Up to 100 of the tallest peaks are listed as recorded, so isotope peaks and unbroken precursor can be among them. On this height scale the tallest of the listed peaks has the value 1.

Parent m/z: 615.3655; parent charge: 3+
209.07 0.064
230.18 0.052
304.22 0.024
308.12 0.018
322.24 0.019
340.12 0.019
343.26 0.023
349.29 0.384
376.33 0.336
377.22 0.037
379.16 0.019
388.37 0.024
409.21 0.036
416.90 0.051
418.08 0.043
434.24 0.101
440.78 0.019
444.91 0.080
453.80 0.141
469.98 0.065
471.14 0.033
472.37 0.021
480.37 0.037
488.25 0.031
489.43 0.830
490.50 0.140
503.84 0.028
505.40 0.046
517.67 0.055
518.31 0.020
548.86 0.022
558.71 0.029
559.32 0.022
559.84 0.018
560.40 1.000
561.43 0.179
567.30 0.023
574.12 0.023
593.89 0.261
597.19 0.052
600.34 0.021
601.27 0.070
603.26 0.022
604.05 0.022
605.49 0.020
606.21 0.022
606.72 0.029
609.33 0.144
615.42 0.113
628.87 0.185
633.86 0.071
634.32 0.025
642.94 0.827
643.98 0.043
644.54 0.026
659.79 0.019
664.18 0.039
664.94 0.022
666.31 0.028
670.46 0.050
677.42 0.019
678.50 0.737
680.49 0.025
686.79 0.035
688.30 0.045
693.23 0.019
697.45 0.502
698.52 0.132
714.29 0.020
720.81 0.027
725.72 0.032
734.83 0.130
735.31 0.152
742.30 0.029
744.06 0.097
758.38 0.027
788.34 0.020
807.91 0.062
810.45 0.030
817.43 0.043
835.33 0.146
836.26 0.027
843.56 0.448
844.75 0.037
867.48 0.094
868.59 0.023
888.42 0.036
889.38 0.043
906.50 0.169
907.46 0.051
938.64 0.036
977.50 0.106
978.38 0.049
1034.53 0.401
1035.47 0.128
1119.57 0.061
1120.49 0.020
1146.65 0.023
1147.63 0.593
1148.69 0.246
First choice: [+229.1629]-LEESFAAGLHALK[+229.1629]
Assignment confidence: 0.99
Other candidates: none in contention
Mods: a TMT 6/10/11-plex tag on the N-terminus and a TMT 6/10/11-plex tag on K13 | Elemental formula: C79[13C]8H140N18[15N]2O23 | Theoretical neutral mass: 1843.0609 Da | Precursor mass error: +7.4 ppm | Cleavages seen: 11 of 12 | From protein: Phosphoserine aminotransferase (serC, Q8XEA7) | Species: Escherichia coli
Fragment ions: 560.40 -> y3; 489.43 -> y2 or b7²⁺; 642.94 -> b10²⁺; 678.50 -> b11²⁺; 1147.63 -> b9; 697.45 -> y4; 1034.53 -> b8; 349.29 -> y4²⁺; 376.33 -> y1; 1148.69 -> b9+i; 561.43 -> y3+i; 906.50 -> b6; 735.31 -> b12²⁺; 835.33 -> b5; 609.33 -> precursor-H2O³⁺; 453.80 -> b6²⁺; 698.52 -> y4+i; 1035.47 -> b8+i; 977.50 -> b7; 434.24 -> y6²⁺; 867.48 -> y6; 444.91 -> b6-H2O²⁺; 601.27 -> b3; 469.98 -> y7²⁺; 907.46 -> b6+i; 978.38 -> b7+i; 505.40 -> y8²⁺; 688.30 -> b4; 817.43 -> b5-H2O; 377.22 -> y1+i; 938.64 -> y7; 888.42 -> b6-H2O; 810.45 -> y5; 836.26 -> b5+i; 343.26 -> b1; 868.59 -> y6+i

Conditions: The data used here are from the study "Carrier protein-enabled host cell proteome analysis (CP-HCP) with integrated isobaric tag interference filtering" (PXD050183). The sample originates from Escherichia coli. Recorded for this sample: strain: DH5-alpha; material: cell lysate digest; medium: LB broth. Proteins were subjected to digestion with trypsin. How were the spectra acquired? On Orbitrap Fusion, using CID. Low-resolution MS/MS; allow 0.5 m/z on fragment masses.